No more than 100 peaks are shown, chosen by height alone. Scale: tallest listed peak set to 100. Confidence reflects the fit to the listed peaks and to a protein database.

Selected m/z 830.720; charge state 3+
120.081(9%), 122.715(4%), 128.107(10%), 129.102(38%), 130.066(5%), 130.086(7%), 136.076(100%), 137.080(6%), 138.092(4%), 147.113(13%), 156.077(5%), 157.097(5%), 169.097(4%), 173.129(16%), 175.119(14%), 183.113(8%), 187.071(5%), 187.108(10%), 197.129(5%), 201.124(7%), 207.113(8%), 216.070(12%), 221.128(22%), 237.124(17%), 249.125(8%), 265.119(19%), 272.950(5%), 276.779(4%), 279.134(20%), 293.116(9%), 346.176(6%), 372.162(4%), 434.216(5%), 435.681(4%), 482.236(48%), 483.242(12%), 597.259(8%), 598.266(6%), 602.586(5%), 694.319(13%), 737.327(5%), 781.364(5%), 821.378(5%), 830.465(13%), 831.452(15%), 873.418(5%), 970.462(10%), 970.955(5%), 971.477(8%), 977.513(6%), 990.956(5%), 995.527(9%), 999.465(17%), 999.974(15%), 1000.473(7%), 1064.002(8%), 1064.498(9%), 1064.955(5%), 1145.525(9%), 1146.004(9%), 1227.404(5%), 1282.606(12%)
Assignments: 175.119 y1+ +R | 482.236 y4+ +YGS | 597.259 y5+ +D | 873.418 y7+ +YI | 970.462 y8+ +P | 1282.606 y11+ +PSQ | 999.465 y18++ | 1064.002 y19++ +E | 1145.525 y20++ +Y | 201.124 b2+ +VT | 990.956 y18-NH3++ | 183.113 b2-H2O+ | 346.176 b3-H2O+ | 173.129 a2+ | 187.071 internal-EG | 237.124 internal-TY-CO | 265.119 internal-TY | 293.116 internal-YE | 136.076 Imm-Y | 137.080 Imm-Y iso1 | 483.242 y4+ iso1 | 598.266 y5+ iso1 | 999.974 y18++ iso1 | 1000.473 y18++ iso2 | 1064.498 y19++ iso1
Interpretation: VTYEGGETSQRPSQPYIDYGSR
Match probability: 90%
Calculated monoisotopic mass: 2489.1459 Da
Backbone bonds with an ion: 9 of 21
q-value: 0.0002

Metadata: Sample details: material: conidial surface peptides (trypsin shaving); medium: potato dextrose agar. enzyme=trypsin. The instrument in this experiment was Q Exactive HF.